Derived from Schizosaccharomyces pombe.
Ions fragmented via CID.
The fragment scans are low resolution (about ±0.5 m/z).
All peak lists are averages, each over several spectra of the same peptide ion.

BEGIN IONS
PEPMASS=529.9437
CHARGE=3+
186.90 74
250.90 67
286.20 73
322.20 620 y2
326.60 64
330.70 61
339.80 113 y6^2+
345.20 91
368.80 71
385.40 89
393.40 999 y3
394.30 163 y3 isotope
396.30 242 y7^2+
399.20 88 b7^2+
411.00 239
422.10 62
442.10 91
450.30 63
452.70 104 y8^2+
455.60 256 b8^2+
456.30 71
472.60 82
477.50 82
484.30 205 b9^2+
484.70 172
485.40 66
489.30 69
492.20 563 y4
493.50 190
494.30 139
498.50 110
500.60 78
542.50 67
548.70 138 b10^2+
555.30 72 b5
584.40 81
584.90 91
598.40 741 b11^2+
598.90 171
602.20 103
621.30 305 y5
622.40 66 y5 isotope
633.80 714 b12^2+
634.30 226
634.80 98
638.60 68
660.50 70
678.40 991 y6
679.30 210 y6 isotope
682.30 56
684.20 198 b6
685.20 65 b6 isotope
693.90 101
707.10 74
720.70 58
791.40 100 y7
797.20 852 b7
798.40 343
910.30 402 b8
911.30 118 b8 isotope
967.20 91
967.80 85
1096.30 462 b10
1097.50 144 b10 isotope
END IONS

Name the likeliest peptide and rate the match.
1. APAEWEILGEVAFR: firm